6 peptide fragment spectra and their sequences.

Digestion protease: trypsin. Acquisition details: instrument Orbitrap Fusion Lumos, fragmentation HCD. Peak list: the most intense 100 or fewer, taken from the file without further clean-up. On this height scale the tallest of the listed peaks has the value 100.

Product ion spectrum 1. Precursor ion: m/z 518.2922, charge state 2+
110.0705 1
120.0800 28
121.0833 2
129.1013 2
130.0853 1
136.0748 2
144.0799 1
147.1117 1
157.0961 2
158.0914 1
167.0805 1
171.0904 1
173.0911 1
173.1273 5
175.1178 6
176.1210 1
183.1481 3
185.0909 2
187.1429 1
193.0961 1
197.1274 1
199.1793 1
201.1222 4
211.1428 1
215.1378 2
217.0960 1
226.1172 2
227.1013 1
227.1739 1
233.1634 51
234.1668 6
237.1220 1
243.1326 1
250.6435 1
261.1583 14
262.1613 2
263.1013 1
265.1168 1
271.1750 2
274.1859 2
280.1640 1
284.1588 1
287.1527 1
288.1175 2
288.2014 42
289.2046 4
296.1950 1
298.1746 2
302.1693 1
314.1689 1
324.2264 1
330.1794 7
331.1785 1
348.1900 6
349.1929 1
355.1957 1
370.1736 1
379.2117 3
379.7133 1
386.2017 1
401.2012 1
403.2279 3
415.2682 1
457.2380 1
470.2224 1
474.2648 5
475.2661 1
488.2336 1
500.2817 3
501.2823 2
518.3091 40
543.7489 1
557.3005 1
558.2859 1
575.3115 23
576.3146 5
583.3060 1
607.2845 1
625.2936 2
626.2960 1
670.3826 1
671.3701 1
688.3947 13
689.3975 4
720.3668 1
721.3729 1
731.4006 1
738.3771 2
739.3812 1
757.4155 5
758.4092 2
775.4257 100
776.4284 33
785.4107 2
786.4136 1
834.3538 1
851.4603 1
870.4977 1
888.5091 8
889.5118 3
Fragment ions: y1 +R (175.1178); y2 +L (288.2014); y3 +D (403.2279); y4 +A (474.2648); y5 +T (575.3115); y6 +L (688.3947); y7 +S (775.4257); y8 +L (888.5091); b2 +FL (261.1583); b3 +S (348.1900); y1-NH3 (158.0914); y2-NH3 (271.1750); y3-NH3 (386.2017); y4-NH3 (457.2380); y5-H2O (557.3005); y5-NH3 (558.2859); y6-H2O (670.3826); y6-NH3 (671.3701); y7-H2O (757.4155); y7-H2O²⁺ (379.2117); y8-H2O (870.4977); b3-H2O (330.1794); a2 (233.1634); int(TA) (173.0911); int(LS-CO) (173.1273); int(LT-CO) (187.1429); int(LT-H2O) (197.1274); int(LS) (201.1222); int(LT) (215.1378); int(SLT-H2O) (284.1588); int(TAD) (288.1175); int(SLT) (302.1693); int(LTAD) (401.2012); immonium F (120.0800); immonium F isotope (121.0833); y1 isotope (176.1210); a2 isotope (234.1668); b2 isotope (262.1613); y2 isotope (289.2046); b3 isotope (349.1929); y7-H2O²⁺ isotope (379.7133); y4 isotope (475.2661); y5 isotope (576.3146); y6 isotope (689.3975); y7 isotope (776.4284); y8 isotope (889.5118)
Match: FLSLTADLR
ID confidence: firm
Lower-ranked matches: none

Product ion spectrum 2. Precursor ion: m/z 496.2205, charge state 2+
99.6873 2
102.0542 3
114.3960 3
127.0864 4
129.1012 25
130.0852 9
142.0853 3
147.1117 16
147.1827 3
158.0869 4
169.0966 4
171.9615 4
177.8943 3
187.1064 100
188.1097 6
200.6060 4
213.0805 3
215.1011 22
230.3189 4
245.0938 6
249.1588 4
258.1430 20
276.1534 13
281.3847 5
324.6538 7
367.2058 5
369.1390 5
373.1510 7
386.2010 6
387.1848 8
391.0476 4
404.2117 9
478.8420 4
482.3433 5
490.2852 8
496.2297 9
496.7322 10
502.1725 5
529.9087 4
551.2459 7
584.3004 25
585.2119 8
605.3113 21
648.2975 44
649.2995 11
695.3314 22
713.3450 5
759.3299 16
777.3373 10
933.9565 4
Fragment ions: y1 +K (147.1117); y2 +E (276.1534); y3 +Q (404.2117); y4 +M[+15.9949] (551.2459); y5 +P (648.2975); y5²⁺ (324.6538); y6 +E (777.3373); b2 +DV (215.1011); y1-H2O (129.1012); y1-NH3 (130.0852); y2-H2O (258.1430); y3-H2O (386.2010); y3-NH3 (387.1848); y5-CH4SO (584.3004); y6-CH4SO (713.3450); y6-H2O (759.3299); a2 (187.1064); int(PM[+15.9949]) (245.0938); int(PM[+15.9949]Q) (373.1510); immonium E (102.0542); a2 isotope (188.1097); y5 isotope (649.2995)
Match: DVEPM[+15.9949]QEK
ID confidence: firm
Lower-ranked matches: none

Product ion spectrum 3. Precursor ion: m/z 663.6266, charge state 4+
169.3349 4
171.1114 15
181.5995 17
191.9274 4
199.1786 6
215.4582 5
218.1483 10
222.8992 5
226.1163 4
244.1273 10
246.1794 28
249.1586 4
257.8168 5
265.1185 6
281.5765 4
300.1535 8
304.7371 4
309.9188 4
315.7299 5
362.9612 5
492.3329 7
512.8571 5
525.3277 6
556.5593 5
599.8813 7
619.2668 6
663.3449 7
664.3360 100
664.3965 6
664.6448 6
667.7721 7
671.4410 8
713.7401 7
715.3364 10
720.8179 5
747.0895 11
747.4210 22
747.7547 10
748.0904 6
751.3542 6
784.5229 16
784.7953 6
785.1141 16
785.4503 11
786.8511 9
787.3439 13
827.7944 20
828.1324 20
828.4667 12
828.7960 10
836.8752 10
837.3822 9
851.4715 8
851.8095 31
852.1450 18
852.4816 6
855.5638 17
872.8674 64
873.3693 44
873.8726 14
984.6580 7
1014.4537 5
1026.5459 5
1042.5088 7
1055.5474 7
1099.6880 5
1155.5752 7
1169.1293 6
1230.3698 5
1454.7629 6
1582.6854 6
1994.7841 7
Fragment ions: y2 +AK (218.1483); y6 (671.4410); y7 +L (784.5229); y8 +A (855.5638); y9²⁺ +K (492.3329); y20³⁺ (747.0895); y21³⁺ +L (784.7953); y22³⁺ +E (827.7944); y23³⁺ +A (851.4715); b2 +VA (171.1114); b3 +E (300.1535); b13 (1454.7629); y20³⁺ isotope (747.4210); y20³⁺ 2nd isotope (747.7547); y20³⁺ 3rd isotope (748.0904); y22³⁺ isotope (828.1324); y22³⁺ 2nd isotope (828.4667); y22³⁺ 3rd isotope (828.7960)
Match: VAELTALRDQIDEVDKALLNLLAK
ID confidence: good
Lower-ranked matches: none

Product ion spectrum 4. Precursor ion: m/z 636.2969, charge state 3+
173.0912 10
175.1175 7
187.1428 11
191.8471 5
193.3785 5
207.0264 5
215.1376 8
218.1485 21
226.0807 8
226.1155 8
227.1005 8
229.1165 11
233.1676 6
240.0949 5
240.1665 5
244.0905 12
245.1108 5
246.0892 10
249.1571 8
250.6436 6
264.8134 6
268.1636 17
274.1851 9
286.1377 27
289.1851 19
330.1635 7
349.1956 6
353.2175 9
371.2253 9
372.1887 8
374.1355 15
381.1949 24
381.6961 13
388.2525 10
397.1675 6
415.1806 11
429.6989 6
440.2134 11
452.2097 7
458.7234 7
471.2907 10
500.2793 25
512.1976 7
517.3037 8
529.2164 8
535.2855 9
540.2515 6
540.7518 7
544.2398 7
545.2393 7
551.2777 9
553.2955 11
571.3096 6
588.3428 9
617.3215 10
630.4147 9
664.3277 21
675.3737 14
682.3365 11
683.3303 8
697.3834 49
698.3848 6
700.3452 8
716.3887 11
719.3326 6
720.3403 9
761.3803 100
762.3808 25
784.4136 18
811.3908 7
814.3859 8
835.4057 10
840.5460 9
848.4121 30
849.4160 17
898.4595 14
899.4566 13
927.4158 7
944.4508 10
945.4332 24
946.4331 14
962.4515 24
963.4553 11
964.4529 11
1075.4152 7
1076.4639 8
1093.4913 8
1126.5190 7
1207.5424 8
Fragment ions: y2 +AK (218.1485); y3 +A (289.1851); y4 +V (388.2525); y5 +M[+15.9949] (535.2855); y6 +E (664.3277); y7 +P (761.3803); y7²⁺ (381.1949); y8 +S (848.4121); y9 +N (962.4515); y10 +M (1093.4913); y11 +N (1207.5424); b2 +AT (173.0912); b6 (571.3096); b7 +E (700.3452); b8 +N (814.3859); b9 +M (945.4332); y4-NH3 (371.2253); y5-CH4SO (471.2907); y7-CH4SO (697.3834); y7-CH4SO²⁺ (349.1956); y7-H2O²⁺ (372.1887); y8-CH4SO (784.4136); y9-CH4SO (898.4595); y9-H2O (944.4508); y10-NH3 (1076.4639); b3-H2O (268.1636); b5-H2O (440.2134); b6-H2O (553.2955); b7-H2O (682.3365); b9-H2O (927.4158); int(TI-CO) (187.1428); int(TI) (215.1376); int(EN-H2O) (226.0807); int(PE) (227.1005); int(ID) (229.1165); int(EN) (244.0905); int(NM) (246.0892); int(IDG) (286.1377); int(TID) (330.1635); int(PEM[+15.9949]) (374.1355); int(DGLE) (415.1806); int(PEM[+15.9949]VA) (544.2398); y7²⁺ isotope (381.6961); y7-CH4SO isotope (698.3848); y7 isotope (762.3808); y8 isotope (849.4160); y9-CH4SO isotope (899.4566); b9 isotope (946.4331); y9 isotope (963.4553); y9 2nd isotope (964.4529)
Match: ATIDGLENMNSPEM[+15.9949]VAAK
ID confidence: firm
Lower-ranked matches: none

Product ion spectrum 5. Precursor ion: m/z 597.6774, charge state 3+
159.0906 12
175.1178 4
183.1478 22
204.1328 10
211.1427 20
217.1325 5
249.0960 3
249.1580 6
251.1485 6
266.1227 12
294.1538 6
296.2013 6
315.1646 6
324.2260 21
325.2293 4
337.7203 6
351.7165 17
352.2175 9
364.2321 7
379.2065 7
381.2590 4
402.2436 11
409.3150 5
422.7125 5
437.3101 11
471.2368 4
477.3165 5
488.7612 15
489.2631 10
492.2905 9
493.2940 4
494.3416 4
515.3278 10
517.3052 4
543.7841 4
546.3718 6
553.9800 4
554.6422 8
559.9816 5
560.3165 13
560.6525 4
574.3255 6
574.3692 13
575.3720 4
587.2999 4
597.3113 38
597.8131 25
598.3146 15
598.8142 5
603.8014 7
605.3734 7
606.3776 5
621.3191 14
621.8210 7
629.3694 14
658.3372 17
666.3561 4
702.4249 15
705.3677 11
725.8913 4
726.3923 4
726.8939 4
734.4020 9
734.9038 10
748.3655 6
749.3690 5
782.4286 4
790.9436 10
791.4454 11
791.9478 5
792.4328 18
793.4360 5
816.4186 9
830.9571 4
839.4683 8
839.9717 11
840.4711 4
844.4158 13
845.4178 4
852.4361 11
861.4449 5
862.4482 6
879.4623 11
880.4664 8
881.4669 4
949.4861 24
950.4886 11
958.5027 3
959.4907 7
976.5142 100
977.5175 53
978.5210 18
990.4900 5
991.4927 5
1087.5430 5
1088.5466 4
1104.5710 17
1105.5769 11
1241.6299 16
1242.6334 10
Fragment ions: y1 +R (175.1178); y3 +LN (402.2436); y4 +L (515.3278); y5 +N (629.3694); y6 +Y (792.4328); y7 +S (879.4623); y8 +P (976.5142); y8²⁺ (488.7612); y9 +Q (1104.5710); y10 +H (1241.6299); y10²⁺ (621.3191); y12²⁺ +LI (734.4020); y13²⁺ +L (790.9436); y14²⁺ +P (839.4683); y14³⁺ (559.9816); b2 +IP (211.1427); b3 +L (324.2260); b4 +L (437.3101); y7-H2O (861.4449); y8-H2O (958.5027); y8-NH3 (959.4907); y9-NH3 (1087.5430); y9-H2O²⁺ (543.7841); y12-NH3²⁺ (725.8913); y13-NH3²⁺ (782.4286); y14-NH3²⁺ (830.9571); a2 (183.1478); a4 (409.3150); int(IH) (251.1485); int(HQ) (266.1227); int(LIH) (364.2321); int(IHQ) (379.2065); int(LLIH) (477.3165); int(LIHQ) (492.2905); int(PLLIH) (574.3692); int(PLLIHQ) (702.4249); b3 isotope (325.2293); y8²⁺ isotope (489.2631); int(LIHQ) isotope (493.2940); int(PLLIH) isotope (575.3720); y10²⁺ isotope (621.8210); y12-NH3²⁺ isotope (726.3923); y12-NH3²⁺ 2nd isotope (726.8939); y12²⁺ isotope (734.9038); y13²⁺ isotope (791.4454); y13²⁺ 2nd isotope (791.9478); y6 isotope (793.4360); y14²⁺ isotope (839.9717); y14²⁺ 2nd isotope (840.4711); y7-H2O isotope (862.4482); y7 isotope (880.4664); y7 2nd isotope (881.4669); y8 isotope (977.5175); y8 2nd isotope (978.5210); y9-NH3 isotope (1088.5466); y9 isotope (1105.5769); y10 isotope (1242.6334)
Match: IPLLIHQPSYNLLNR
ID confidence: firm
Lower-ranked matches: none

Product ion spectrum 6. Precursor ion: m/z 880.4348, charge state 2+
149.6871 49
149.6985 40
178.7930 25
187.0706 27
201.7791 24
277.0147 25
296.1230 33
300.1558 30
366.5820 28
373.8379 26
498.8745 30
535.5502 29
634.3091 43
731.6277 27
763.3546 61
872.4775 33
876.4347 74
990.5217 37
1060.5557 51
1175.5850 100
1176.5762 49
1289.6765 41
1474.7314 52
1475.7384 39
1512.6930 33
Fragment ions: y6 (634.3091); y7 +E (763.3546); y8 +I (876.4347); y10 +AL (1060.5557); y11 +D (1175.5850); y14 +GEL (1474.7314); b2 +DA (187.0706); int(GEL) (300.1558); y14 isotope (1475.7384)
Match: DAVGELDALIESSGIDR
ID confidence: good
Lower-ranked matches: none